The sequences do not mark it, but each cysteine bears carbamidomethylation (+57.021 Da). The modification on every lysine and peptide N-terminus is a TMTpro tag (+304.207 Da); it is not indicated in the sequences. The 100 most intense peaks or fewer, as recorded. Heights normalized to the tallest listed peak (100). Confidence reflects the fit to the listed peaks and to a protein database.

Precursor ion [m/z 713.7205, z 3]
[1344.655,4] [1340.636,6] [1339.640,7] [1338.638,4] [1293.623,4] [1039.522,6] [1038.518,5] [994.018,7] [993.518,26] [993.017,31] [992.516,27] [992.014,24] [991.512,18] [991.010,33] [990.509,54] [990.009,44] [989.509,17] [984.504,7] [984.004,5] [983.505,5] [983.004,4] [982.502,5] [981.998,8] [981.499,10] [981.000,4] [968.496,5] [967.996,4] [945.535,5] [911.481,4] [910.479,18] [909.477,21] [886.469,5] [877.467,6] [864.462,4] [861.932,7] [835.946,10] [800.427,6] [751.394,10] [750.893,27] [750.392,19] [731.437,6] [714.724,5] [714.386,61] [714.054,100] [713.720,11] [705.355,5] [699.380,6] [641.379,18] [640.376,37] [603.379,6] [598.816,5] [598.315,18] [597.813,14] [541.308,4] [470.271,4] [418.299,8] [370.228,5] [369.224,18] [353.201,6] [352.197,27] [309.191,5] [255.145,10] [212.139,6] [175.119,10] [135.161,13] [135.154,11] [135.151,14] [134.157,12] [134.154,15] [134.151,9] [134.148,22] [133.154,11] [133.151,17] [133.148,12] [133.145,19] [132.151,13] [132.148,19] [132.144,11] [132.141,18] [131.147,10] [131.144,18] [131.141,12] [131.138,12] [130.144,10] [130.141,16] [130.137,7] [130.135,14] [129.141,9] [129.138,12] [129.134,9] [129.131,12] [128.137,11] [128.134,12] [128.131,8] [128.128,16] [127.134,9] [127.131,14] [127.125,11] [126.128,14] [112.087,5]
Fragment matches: 175.119: y1 +R | 369.224: y3 +PP | 470.271: y4 +T | 541.308: y5 +A | 640.376: y6 +V | 909.477: y9 +PGD | 1038.518: y10 +E | 597.813: y11 2+ +R | 418.299: b1 +I | 603.379: b3 +GQ | 731.437: b4 +Q | 945.535: b6 +VD | 750.392: b11 2+ | 255.145: y2-NH3 | 352.197: y3-NH3 | 713.720: parent 3+ | 112.087: imm(R-NH3) | 126.128: reporter ion | 127.125: reporter ion | 127.131: reporter ion | 127.134: reporter ion | 128.128: reporter ion | 128.131: reporter ion | 128.134: reporter ion | 128.137: reporter ion | 129.131: reporter ion | 129.134: reporter ion | 129.138: reporter ion | 129.141: reporter ion | 130.135: reporter ion | 130.137: reporter ion | 130.141: reporter ion | 130.144: reporter ion | 131.138: reporter ion | 131.141: reporter ion | 131.144: reporter ion | 131.147: reporter ion | 132.141: reporter ion | 132.144: reporter ion | 132.148: reporter ion | 132.151: reporter ion | 133.145: reporter ion | 133.148: reporter ion | 133.151: reporter ion | 133.154: reporter ion | 134.148: reporter ion | 134.151: reporter ion | 134.154: reporter ion | 134.157: reporter ion | 135.151: reporter ion | 135.154: reporter ion | 135.161: reporter ion | 353.201: y3-NH3 13C | 370.228: y3 13C | 598.315: y11 2+ 13C | 598.816: y11 2+ 13C2 | 641.379: y6 13C | 750.893: b11 2+ 13C | 751.394: b11 2+ 13C2 | 910.479: y9 13C | 911.481: y9 13C2 | 1039.522: y10 13C
First choice: IGQQVDREPGDVATPPR [very strong, 99%]
PTMs: only the fixed ones
Chemical formula: C85[13C]7H152N26[15N]2O30
Intensity explained: 57%
Cleavages seen: 11 of 16
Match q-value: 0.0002
Organism: Homo sapiens
Neutral mass: 2138.140 Da

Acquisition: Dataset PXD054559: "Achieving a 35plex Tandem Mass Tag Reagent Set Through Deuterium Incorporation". Biological source: Homo sapiens. Recorded for this sample: material: cells. Digestion: trypsin. Fragmentation = HCD.